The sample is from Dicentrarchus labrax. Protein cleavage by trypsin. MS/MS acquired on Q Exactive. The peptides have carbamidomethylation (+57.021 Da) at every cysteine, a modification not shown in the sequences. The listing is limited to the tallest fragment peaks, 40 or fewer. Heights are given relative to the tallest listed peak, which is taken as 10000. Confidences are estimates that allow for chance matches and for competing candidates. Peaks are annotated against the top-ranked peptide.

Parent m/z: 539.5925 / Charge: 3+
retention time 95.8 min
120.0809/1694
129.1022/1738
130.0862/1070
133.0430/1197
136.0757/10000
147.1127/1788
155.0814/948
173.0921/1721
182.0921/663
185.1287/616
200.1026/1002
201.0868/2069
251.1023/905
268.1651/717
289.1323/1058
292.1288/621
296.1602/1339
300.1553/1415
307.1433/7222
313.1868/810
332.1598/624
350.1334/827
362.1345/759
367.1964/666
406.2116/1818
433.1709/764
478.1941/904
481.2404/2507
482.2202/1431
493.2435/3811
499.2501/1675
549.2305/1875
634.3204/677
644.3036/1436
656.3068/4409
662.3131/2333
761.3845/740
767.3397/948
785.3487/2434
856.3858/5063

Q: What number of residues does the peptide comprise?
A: 14 residues long.

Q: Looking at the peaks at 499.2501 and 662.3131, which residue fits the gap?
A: Measured gap 163.0630 versus residue mass 163.0633: a match to tyrosine (Y).

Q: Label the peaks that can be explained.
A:
| m/z | ion |
|---|---|
| 147.1127 | y1 |
| 307.1433 | y2 |
| 406.2116 | y3 |
| 493.2435 | y4 |
| 656.3068 | y5 |
| 785.3487 | y6 |
| 856.3858 | y7 |
| 200.1026 | b2 |
| 313.1868 | b3 |
| 499.2501 | b5 |
| 662.3131 | b6 |
| 761.3845 | b7 |
| 129.1022 | y1-H2O |
| 130.0862 | y1-NH3 |
| 289.1323 | y2-H2O |
| 767.3397 | y6-H2O |
| 182.0921 | b2-H2O |
| 296.1602 | b3-NH3 |
| 367.1964 | b4-NH3 |
| 481.2404 | b5-H2O |
| 482.2202 | b5-NH3 |
| 644.3036 | b6-H2O |
| 634.3204 | a6 |
| 173.0921 | int. AE-CO |
| 185.1287 | int. AI |
| 201.0868 | int. AE |
| 251.1023 | int. YS |
| 300.1553 | int. IAD |
| 350.1334 | int. ADY |
| 133.0430 | immonium C(cam) |
| 136.0757 | immonium Y |

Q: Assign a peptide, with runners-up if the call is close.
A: QAIADYVAEYSVCK
Assignment confidence: very strong

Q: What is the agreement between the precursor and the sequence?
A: By calculation the m/z is 539.5923, which means an error of +0.3 ppm.

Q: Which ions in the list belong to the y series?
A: y1, y2, y3, y4, y5, y6 and y7.